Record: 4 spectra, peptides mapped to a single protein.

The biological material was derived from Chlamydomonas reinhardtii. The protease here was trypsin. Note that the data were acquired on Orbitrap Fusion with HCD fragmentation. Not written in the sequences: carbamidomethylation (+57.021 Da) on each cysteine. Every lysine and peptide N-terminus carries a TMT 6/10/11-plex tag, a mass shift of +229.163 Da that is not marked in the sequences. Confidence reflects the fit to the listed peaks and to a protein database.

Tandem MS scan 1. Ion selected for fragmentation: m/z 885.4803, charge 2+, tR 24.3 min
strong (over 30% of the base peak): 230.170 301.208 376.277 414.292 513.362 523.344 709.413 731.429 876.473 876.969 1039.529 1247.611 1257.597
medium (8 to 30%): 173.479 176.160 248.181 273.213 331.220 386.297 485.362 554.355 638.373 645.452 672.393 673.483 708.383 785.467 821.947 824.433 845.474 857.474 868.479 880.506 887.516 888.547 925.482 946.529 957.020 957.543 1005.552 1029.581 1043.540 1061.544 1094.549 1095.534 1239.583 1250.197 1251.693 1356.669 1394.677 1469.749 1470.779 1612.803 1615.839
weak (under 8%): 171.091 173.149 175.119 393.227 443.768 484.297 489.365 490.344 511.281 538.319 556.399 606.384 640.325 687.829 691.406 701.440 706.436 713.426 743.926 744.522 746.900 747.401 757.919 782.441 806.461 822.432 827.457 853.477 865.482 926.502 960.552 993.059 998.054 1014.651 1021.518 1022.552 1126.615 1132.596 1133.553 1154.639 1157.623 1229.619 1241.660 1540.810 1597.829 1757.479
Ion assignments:
y1 +K 376.277
y2 +F 523.344
y3 +D 638.373
y4 +A 709.413
y5 +D 824.433
y6 +T 925.482
y7 +N 1039.529
y8 +W[Dioxidation] 1257.597
y9 +V 1356.669
y10 +L 1469.749
b1 +A 301.208
b2 +L 414.292
b3 +V 513.362
b4 +W[Dioxidation] 731.429
b5 +N 845.474
b6 +T 946.529
b7 +D 1061.544
b8 +A 1132.596
b9 +D 1247.611
b10 +F 1394.677
y4-H2O 691.406
y7-H2O 1021.518
y8-H2O 1239.583
b4-H2O 713.426
b5-H2O 827.457
b7-H2O 1043.540
a1 273.213
a2 386.297
a3 485.362
parent-H2O++ 876.473
parent-NH3++ 876.969
whole tag 230.170
Peptide: ALVW[Dioxidation]NTDADFK
Match confidence: probable
Alternative assignments: none close

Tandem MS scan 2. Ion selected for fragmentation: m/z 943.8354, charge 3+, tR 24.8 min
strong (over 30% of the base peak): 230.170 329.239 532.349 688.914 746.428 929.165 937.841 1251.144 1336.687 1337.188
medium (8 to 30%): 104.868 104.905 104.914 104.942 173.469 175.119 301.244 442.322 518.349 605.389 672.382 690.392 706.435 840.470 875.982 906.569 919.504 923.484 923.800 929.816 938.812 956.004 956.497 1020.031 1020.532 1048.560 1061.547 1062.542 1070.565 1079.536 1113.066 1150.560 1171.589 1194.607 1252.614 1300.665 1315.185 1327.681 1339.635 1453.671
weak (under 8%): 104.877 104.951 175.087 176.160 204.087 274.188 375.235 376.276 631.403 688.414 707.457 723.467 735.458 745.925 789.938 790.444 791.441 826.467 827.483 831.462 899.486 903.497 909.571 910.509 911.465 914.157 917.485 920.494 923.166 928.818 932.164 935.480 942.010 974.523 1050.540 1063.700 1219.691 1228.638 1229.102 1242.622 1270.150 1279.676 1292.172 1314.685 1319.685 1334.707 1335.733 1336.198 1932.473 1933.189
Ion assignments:
y1 +R 175.119
y2 +V 274.188
y3 +T 375.235
y5 +W[Oxidation]L 690.392
y6 +T 791.441
y7 +Q 919.504
y8 +C 1079.536
y9 +A 1150.560
y12 +DST 1453.671
y16++ 1062.542
y17++ +T 1113.066
y18++ +Y 1194.607
y19++ +L 1251.144
b1 +V 329.239
b2 +L 442.322
b3 +Y 605.389
b4 +T 706.435
b5 +K 1063.700
b5++ 532.349
b7++ +PT 631.403
b8++ +D 688.914
b9++ +D 746.428
b10++ +S 789.938
b11++ +T 840.470
b12++ +A 875.982
b13++ +C 956.004
b14++ +Q 1020.031
b15++ +T 1070.565
b16++ +W[Oxidation] 1171.589
y5-H2O 672.382
y19-NH3++ 1242.622
b4-H2O 688.414
b11-H2O++ 831.462
b15-H2O++ 1061.547
b18-NH3++ 1270.150
b19-NH3++ 1319.685
a1 301.244
parent-H2O+++ 937.841
internal LYTK 735.458
whole tag 230.170
b10++ isotope 790.444
b14++ isotope 1020.532
Peptide: VLYTKPTDDSTACQTW[Oxidation]LTVR
Match confidence: probable
Alternative assignments: none close

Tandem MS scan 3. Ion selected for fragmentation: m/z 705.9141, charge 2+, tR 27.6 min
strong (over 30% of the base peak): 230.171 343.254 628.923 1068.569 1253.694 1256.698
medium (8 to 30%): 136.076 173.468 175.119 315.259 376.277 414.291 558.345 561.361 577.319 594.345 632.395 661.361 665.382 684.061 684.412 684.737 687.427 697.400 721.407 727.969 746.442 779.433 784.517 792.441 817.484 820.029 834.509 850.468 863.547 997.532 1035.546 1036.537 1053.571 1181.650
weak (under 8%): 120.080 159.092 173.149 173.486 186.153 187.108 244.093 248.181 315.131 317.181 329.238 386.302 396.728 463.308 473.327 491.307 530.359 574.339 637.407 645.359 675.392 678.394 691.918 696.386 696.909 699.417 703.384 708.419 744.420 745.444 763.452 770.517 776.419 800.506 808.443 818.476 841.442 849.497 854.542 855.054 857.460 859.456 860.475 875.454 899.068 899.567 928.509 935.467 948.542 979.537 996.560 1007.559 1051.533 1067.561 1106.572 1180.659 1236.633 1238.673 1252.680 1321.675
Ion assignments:
y1 +K 376.277
y2 +W[Dioxidation] 594.345
y3 +A 665.382
y4 +N 779.433
y5 +A 850.468
y6 +F 997.532
y7 +A 1068.569
b1 +L 343.254
b2 +A 414.291
b3 +F 561.361
b4 +A 632.395
b5 +N 746.442
b6 +A 817.484
b7 +W[Dioxidation] 1035.546
y2-NH3 577.319
y7-NH3 1051.533
a1 315.259
a7 1007.559
parent-H2O++ 696.909
parent-NH3++ 697.400
F immonium 120.080
W immonium 159.092
whole tag 230.171
Peptide: LAFANAW[Dioxidation]K
Match confidence: probable
Alternative assignments: none close

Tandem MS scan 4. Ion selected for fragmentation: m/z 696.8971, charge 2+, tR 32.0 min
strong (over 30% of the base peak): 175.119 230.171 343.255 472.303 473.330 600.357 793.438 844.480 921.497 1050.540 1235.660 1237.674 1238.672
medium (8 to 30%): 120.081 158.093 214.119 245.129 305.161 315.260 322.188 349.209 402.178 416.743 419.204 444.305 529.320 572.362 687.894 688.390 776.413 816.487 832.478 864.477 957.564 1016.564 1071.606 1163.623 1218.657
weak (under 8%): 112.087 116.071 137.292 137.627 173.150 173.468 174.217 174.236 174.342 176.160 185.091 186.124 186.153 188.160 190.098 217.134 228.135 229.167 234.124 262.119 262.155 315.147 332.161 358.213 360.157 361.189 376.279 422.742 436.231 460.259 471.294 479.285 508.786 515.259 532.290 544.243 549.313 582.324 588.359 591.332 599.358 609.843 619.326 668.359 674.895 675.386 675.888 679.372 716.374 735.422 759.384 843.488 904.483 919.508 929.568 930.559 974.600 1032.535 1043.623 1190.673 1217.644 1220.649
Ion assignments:
y1 +R 175.119
y2 +F 322.188
y3 +N 436.231
y4 +L 549.313
y6 +PF 793.438
y7 +A 864.477
y8 +G 921.497
y9 +E 1050.540
b1 +L 343.255
b2 +E 472.303
b3 +G 529.320
b4 +A 600.357
b6 +PF 844.480
b7 +L 957.564
b8 +N 1071.606
y1-NH3 158.093
y2-NH3 305.161
y3-NH3 419.204
y4-NH3 532.290
y6-NH3 776.413
y9-H2O 1032.535
a1 315.260
a2 444.305
a4 572.362
a6 816.487
a7 929.568
parent-H2O++ 687.894
parent-NH3++ 688.390
internal PF-CO 217.134
internal LN 228.135
internal NF-CO 234.124
internal PF 245.129
internal NF 262.119
internal PFL 358.213
internal PFLNF 619.326
R-NH3 immonium 112.087
F immonium 120.081
whole tag 230.171
Peptide: LEGAPFLNFR
Match confidence: confident
Alternative assignments: none close

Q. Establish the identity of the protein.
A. Flagellar associated protein (CHLRE_12g544450v5, A0A2K3D6N5).

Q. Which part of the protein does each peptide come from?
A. LAFANAWK (350-357), LEGAPFLNFR (565-574), ALVWNTDADFK (587-597), VLYTKPTDDSTACQTWLTVR (686-705).

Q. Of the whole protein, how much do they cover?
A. Residues covered: 49; residues in the protein: 784; coverage: 6%.